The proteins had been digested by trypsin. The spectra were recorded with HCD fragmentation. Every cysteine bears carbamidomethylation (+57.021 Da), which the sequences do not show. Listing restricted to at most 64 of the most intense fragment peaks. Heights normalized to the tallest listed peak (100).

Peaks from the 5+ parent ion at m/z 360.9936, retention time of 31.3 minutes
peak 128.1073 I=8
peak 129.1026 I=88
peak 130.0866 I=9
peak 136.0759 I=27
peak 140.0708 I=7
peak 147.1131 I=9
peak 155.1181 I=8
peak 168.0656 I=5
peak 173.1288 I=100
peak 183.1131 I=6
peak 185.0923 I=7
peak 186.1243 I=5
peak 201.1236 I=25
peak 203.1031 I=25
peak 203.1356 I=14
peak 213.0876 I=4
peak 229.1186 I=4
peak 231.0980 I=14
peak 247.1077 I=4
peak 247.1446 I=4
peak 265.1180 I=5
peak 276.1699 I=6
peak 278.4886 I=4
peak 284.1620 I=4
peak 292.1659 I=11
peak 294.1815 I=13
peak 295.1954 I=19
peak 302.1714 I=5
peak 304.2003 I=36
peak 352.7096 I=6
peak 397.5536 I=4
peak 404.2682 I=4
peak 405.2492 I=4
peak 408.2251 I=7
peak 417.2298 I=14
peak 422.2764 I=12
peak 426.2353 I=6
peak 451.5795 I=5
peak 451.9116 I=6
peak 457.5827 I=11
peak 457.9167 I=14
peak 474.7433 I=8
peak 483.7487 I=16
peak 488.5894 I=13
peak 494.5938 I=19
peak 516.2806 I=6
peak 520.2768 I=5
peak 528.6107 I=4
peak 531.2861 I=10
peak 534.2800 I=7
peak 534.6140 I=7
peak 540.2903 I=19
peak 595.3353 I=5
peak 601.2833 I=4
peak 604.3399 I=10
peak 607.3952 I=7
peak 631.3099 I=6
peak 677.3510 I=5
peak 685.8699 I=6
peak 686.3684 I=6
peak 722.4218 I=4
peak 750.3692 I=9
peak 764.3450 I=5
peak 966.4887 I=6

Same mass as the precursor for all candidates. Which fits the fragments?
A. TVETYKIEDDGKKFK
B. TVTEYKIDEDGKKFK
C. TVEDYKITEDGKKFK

TVTEYKIDEDGKKFK, option B. b and y ions with a match: 15 for A, 17 for B and 10 for C.

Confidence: high, 99%
Identified fragments: 129.10 is y1-H2O; 130.09 is y1-NH3; 136.08 is imm Y; 147.11 is y1; 173.13 is a2; 183.11 is b2-H2O; 186.12 is int. GK; 201.12 is b2; 203.10 is int. TE-CO; 203.14 is y5 3+; 213.09 is int. TE-H2O; 229.12 is int. ID; 231.10 is int. TE; 276.17 is y2-H2O; 284.16 is b3-H2O; 292.17 is int. YK; 294.18 is y2; 302.17 is b3; 304.20 is y5 2+; 352.71 is y6-H2O 2+; 404.27 is y3-H2O; 405.25 is y3-NH3; 417.23 is y7-H2O 2+; 422.28 is y3; 426.24 is y7 2+; 457.58 is y11 3+; 457.92 is y11 3+ isotope; 474.74 is y8-H2O 2+; 483.75 is y8 2+; 520.28 is int. YKID; 531.29 is y9-H2O 2+; 534.28 is y13 3+; 534.61 is y13 3+ isotope; 540.29 is y9 2+; 595.34 is y10-H2O 2+; 604.34 is y10 2+; 607.40 is y5; 677.35 is y11-NH3 2+; 685.87 is y11 2+; 686.37 is y11 2+ isotope; 722.42 is y6; 966.49 is y8